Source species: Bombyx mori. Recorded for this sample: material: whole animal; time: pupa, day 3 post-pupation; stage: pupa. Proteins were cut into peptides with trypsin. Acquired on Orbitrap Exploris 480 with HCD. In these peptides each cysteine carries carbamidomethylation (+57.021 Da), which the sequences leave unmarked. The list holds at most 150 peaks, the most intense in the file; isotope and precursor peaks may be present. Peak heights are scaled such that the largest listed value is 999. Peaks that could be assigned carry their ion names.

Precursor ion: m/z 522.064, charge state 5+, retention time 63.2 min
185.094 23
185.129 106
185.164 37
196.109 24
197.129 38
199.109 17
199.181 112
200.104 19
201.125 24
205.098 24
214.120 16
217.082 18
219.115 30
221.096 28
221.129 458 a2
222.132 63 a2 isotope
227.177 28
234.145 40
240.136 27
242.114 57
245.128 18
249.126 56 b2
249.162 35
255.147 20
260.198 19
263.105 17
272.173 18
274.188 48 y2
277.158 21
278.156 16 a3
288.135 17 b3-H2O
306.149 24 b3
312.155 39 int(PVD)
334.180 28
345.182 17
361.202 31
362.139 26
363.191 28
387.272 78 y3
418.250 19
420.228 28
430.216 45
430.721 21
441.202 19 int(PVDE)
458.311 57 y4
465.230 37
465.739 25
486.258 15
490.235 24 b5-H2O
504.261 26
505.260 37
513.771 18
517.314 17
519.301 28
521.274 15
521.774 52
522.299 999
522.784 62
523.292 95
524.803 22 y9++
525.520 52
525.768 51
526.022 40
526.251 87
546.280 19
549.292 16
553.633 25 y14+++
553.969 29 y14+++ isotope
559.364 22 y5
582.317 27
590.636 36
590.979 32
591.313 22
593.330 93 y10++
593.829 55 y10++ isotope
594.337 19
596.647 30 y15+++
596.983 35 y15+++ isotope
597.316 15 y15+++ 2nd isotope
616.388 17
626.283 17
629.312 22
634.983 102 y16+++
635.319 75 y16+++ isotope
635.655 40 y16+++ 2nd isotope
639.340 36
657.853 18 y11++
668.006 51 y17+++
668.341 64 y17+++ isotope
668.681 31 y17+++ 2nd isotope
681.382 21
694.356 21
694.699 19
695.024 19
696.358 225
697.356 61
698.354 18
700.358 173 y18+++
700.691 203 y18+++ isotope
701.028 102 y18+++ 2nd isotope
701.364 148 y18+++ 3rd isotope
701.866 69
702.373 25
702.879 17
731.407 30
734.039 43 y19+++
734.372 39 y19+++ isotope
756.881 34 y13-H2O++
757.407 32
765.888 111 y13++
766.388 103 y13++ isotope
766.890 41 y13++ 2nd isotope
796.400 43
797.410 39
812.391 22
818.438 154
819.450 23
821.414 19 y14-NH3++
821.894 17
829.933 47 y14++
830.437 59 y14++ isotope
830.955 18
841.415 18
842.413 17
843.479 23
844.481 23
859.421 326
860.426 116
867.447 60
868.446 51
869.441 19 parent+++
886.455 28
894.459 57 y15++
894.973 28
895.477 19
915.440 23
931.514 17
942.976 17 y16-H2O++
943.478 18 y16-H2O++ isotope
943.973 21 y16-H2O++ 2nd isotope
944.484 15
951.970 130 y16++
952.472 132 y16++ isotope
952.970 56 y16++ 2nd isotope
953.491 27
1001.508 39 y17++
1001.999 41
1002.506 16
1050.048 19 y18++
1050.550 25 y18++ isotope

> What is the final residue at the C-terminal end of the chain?
Arginine (R).

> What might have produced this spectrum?
1. TFGTTPVDEKESEHREGFTALVR [very strong]

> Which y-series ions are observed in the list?
y2, y3, y4, y5, y9, y10, y11, y13, y14, y15, y16, y17, y18 and y19.